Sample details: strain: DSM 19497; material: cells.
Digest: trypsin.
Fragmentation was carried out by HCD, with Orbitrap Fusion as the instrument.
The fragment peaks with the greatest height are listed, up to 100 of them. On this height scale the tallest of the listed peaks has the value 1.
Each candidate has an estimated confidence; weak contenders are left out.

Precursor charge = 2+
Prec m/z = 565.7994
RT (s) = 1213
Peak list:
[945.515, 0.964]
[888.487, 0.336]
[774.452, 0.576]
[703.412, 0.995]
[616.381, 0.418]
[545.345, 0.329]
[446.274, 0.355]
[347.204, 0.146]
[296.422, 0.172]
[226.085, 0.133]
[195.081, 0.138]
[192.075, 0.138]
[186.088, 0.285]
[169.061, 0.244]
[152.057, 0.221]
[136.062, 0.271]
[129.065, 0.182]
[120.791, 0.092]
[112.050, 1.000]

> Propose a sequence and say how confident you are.
- GQGNASAVVTAR (prob. 0.99)

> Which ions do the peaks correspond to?
169.061: b2-NH3; 186.088: b2; 226.085: b3-NH3; 347.204: y3; 446.274: y4; 545.345: y5; 616.381: y6; 703.412: y7; 774.452: y8; 888.487: y9; 945.515: y10

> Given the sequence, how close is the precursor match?
The calculated m/z equals 565.7993; accordingly, the error equals +0.2 ppm.

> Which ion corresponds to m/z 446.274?
At m/z 446.274: y4, corresponding to the last 4 residues (VTAR), charge 1+.

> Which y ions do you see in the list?
y3, y4, y5, y6, y7, y8, y9 and y10.